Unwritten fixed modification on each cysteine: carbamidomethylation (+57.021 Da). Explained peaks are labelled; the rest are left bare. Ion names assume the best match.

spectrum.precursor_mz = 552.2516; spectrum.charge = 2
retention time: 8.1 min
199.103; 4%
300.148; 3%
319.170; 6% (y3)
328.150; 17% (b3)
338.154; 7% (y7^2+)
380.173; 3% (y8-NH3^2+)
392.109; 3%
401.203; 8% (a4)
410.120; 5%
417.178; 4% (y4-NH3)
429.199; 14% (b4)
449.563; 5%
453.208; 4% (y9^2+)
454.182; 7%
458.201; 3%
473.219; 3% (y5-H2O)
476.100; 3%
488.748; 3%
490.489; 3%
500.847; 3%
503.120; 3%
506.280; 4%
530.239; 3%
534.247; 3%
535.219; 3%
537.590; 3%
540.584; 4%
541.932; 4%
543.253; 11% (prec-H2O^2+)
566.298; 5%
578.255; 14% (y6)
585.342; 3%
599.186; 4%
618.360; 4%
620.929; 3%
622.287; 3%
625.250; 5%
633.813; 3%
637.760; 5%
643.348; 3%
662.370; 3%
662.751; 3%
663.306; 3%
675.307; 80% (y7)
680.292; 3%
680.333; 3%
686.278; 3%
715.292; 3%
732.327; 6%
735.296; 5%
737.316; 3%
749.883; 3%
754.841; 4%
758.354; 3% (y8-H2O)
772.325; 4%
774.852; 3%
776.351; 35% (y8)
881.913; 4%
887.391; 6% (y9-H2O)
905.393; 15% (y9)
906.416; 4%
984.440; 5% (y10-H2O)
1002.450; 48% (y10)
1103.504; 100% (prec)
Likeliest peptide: TPETPSGDGSR (almost certain)
Calculated mass: 1102.4891 Da | Mass error: -0.4 ppm | Backbone bonds with an ion: 6 of 10 | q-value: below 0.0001 | From protein: TRIO and F-actin-binding protein (Triobp, Q99KW3) | Position in protein: 1647-1657

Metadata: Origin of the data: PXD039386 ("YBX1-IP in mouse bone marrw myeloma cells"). The specimen is from Mus musculus. Proteins interacting with YBX1 were immunoprecipitated from total lysate of mouse bone marrow myeloma cells using a YBX1 antibody and identified by mass spectrometry. Conditions of this sample: material: bone marrow myeloma cells; treatment: immunoprecipitation with anti-YBX1 antibody; extract: YBX1 immunoprecipitate, in-gel trypsin digest. Protein cleavage by trypsin. Mass spectrometer Q Exactive HF, fragmentation CID.